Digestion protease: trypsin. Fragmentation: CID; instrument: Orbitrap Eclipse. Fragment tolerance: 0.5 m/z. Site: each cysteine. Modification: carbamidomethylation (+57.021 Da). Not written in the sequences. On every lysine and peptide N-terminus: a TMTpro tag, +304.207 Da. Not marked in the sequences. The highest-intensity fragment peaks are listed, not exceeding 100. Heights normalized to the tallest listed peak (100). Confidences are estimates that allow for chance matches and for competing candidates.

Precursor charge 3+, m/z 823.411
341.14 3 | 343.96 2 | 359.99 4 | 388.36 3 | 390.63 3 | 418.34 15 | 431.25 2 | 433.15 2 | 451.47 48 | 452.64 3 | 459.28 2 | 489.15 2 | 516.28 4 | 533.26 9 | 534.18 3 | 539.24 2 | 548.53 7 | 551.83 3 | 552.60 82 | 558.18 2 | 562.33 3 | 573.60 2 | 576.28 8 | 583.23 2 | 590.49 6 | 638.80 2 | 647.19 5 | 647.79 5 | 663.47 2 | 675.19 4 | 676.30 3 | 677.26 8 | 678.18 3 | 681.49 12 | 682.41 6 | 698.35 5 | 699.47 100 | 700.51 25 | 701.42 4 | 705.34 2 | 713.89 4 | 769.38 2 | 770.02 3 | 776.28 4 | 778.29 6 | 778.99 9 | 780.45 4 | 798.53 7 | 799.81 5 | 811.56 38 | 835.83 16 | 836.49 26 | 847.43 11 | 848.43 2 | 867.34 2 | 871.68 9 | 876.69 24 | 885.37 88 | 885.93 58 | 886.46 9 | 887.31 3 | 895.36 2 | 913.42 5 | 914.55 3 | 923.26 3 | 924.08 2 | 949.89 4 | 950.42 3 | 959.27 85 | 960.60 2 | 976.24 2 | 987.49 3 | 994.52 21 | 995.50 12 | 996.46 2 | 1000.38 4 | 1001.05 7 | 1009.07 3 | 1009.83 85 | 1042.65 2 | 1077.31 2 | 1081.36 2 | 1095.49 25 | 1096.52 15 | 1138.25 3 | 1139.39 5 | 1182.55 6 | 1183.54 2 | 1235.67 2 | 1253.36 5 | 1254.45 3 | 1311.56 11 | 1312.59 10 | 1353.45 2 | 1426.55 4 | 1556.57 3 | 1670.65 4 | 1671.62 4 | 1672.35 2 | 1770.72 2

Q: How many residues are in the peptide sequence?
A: The peptide has 16 residues.

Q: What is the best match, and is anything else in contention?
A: LDGPCFTSEDEDVFTK, 0.99

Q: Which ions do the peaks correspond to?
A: 418.34: b_1; 451.47: y_1; 452.64: y_1 M+1; 533.26: b_2; 534.18: b_2 M+1; 552.60: y_2; 562.33: a_3; 590.49: b_3; 681.49: y_3-H2O; 699.47: y_3; 700.51: y_3 M+1; 713.89: b_10 2+; 780.45: y_4-H2O; 798.53: y_4; 811.56: y_11 2+; 835.83: b_12 2+; 847.43: b_5; 848.43: b_5 M+1; 876.69: b_13-H2O 2+; 885.37: b_13 2+; 913.42: y_5; 914.55: y_5 M+1; 959.27: b_14 2+; 994.52: b_6; 995.50: b_6 M+1; 1009.83: b_15 2+; 1095.49: b_7; 1096.52: b_7 M+1; 1182.55: b_8; 1183.54: b_8 M+1; 1311.56: b_9; 1312.59: b_9 M+1; 1426.55: b_10; 1670.65: b_12; 1671.62: b_12 M+1

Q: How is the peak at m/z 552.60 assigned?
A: The peak at m/z 552.60 belongs to y_2, i.e. the last 2 residues (TK), charge 1+.